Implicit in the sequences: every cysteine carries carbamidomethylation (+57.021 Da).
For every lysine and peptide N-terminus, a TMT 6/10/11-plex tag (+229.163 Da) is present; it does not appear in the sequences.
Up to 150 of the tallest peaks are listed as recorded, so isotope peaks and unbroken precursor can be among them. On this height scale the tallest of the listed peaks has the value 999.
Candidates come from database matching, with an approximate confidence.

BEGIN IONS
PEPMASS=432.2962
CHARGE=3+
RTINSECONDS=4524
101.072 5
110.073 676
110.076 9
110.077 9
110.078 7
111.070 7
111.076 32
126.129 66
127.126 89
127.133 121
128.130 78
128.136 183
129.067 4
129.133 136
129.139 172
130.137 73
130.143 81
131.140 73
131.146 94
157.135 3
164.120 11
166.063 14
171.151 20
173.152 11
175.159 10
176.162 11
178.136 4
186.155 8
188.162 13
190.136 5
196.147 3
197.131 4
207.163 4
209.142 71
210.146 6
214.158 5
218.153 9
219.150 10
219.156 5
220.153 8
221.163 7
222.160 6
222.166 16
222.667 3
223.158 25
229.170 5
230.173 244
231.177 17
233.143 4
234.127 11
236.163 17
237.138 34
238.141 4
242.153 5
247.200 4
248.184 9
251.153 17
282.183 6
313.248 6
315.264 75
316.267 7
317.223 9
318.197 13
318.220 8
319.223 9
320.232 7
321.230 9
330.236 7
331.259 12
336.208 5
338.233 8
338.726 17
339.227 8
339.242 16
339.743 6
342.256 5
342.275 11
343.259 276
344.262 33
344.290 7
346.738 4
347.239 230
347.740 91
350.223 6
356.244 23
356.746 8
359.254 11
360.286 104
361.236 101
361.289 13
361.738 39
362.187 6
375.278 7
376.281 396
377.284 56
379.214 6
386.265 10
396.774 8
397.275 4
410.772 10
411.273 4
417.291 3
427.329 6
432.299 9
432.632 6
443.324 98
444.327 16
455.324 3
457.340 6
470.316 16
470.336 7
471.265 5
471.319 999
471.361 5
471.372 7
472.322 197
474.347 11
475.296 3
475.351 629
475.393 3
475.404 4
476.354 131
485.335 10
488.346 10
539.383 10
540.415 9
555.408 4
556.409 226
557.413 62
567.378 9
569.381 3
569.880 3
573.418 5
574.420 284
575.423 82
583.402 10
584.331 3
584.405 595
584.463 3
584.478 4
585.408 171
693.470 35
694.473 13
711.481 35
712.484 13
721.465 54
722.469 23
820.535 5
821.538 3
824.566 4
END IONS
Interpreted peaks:
101.072: imm. Q
110.073: imm. H
126.129: reporter
127.126: reporter
127.133: reporter
128.130: reporter
128.136: reporter
129.133: reporter
129.139: reporter
130.137: reporter
130.143: reporter
131.140: reporter
131.146: reporter
209.142: HV-CO internal
210.146: HV-CO internal isotope
214.158: QL-CO internal
223.158: LH-CO internal
230.173: intact tag
231.177: intact tag isotope
237.138: HV internal
238.141: HV internal isotope
242.153: QL internal
251.153: LH internal
315.264: a1
316.267: a1 isotope
336.208: HVV internal
343.259: b1
344.262: b1 isotope
350.223: LHV internal
356.244: y4++
356.746: y4++ isotope
359.254: y1-NH3
361.236: b4++
361.738: b4++ isotope
376.281: y1
377.284: y1 isotope
379.214: QLH internal
410.772: b5++
411.273: b5++ isotope
432.299: precursor+++
432.632: precursor+++ isotope
443.324: a2
444.327: a2 isotope
457.340: y2-H2O
471.319: b2
472.322: b2 isotope
475.351: y2
476.354: y2 isotope
556.409: a3
557.413: a3 isotope
567.378: b3-NH3
574.420: y3
575.423: y3 isotope
584.405: b3
585.408: b3 isotope
693.470: y4-H2O
694.473: y4-H2O isotope
711.481: y4
712.484: y4 isotope
721.465: b4
722.469: b4 isotope
820.535: b5
821.538: b5 isotope
824.566: y5
Likeliest peptide: LQLHVVK (secure)
Modifications: only the fixed ones; Error: +10.0 ppm; Intensity explained: 87%; Protein's organism: Desulfitobacterium hafniense; Measured neutral mass: 1293.867 Da; Order not shown by the fragments: none

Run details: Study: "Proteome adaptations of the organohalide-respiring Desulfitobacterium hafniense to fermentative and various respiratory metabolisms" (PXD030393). The sample originates from Desulfitobacterium hafniense DCB-2. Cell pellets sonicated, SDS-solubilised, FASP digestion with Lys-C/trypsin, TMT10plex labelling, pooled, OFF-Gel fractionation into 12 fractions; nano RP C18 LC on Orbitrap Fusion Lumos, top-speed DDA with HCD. Protein cleavage by trypsin. The measurements used Orbitrap Fusion Lumos as the mass spectrometer and HCD for fragmentation.